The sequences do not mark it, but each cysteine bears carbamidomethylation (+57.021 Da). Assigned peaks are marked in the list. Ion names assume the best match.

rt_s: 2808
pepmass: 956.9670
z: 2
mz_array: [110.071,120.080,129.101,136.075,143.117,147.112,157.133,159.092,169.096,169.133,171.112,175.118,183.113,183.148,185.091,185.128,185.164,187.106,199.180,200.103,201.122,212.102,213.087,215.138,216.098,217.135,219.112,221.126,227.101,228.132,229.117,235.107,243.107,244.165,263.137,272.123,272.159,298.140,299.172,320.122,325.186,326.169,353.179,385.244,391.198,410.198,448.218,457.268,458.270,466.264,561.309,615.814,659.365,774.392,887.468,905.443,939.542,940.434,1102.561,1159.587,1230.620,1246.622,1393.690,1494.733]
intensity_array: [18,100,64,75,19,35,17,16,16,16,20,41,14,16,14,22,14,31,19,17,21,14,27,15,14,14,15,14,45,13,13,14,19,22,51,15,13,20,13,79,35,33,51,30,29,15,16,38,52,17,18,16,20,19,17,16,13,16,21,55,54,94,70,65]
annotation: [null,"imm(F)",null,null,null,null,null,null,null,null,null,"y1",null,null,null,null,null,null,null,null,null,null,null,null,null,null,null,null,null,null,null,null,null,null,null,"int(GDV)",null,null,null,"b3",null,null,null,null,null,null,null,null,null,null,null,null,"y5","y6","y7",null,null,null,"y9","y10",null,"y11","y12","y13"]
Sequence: FGDVTFSGSQIDEELLR
Confidence: confident
Could also be: nothing close
Modifications: none; Chemical formula: C84H129N21O30; Monoisotopic mass: 1911.9214 Da; Backbone bonds with an ion: 10 of 16; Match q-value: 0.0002; Residues the ladder does not order: F1-D3, S9-Q10, E13-L16

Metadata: Sample details: organism: human gut metagenome; material: feces (ex vivo cultured gut microbiota). The peptides come from proteins digested with trypsin. Fragmentation was carried out by HCD, with Orbitrap Exploris 480 as the instrument.